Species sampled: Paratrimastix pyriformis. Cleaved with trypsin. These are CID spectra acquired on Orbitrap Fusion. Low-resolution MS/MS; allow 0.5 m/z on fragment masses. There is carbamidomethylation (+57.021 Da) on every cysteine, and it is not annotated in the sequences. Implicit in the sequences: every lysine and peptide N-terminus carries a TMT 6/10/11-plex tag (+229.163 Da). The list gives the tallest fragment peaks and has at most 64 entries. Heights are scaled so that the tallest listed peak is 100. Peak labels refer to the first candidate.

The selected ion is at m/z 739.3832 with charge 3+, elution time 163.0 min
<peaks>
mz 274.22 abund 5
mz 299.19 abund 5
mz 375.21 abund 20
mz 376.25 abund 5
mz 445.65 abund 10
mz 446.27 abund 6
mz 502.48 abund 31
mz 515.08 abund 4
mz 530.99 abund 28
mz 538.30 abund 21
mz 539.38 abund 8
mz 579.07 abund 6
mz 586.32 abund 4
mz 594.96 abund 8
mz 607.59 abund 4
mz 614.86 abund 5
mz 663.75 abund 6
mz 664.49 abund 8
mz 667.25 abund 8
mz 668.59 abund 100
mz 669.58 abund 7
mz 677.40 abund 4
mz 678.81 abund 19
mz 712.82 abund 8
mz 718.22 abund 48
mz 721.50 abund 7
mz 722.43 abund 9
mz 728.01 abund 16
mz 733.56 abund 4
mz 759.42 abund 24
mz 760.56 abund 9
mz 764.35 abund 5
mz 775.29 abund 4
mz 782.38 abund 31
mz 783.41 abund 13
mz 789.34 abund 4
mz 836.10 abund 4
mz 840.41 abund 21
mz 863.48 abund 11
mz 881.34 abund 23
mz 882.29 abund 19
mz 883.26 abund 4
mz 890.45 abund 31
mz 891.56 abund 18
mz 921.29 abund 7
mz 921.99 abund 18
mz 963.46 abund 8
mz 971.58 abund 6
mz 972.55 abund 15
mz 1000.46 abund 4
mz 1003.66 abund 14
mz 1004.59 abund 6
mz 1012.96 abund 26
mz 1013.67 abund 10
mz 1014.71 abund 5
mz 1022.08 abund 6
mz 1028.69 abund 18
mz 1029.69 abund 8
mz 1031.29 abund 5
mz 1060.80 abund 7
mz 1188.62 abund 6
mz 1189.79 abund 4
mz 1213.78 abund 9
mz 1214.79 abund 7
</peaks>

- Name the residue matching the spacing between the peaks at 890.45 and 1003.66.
  With a residue mass of 113.08, leucine or isoleucine (L/I) matches the gap of 113.21.

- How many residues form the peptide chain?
  The peptide is 17 residues long.

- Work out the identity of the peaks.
  y2 274.22, y3 375.21, y3 iso1 376.25, b7++ 502.48, b8++ 530.99, y4 538.30, y4 iso1 539.38, b9++ 594.96, y11++ 663.75, y5 667.25, b10++ 668.59, b11++ 718.22, b5 759.42, b5 iso1 760.56, y6-H2O 764.35, y6 782.38, y6 iso1 783.41, b13++ 840.41, y7-H2O 863.48, y7 881.34, b6 890.45, b6 iso1 891.56, b7 1003.66, b7 iso1 1004.59, b16-H2O++ or b16-NH3++ 1012.96, b9 1188.62, b9 iso1 1189.79

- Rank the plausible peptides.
  1) EVMGLMLGQFVDEYTVR (99%)

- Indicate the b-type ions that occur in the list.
  b5, b6, b7, b8, b9, b10, b11 and b13.

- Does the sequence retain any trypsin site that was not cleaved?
  Zero missed sites.

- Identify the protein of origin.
  26S proteasome non-ATPase regulatory subunit 14 (PAPYR_7164, A0ABQ8UG51), residues 227 to 243.

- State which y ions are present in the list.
  y2, y3, y4, y5, y6, y7 and y11.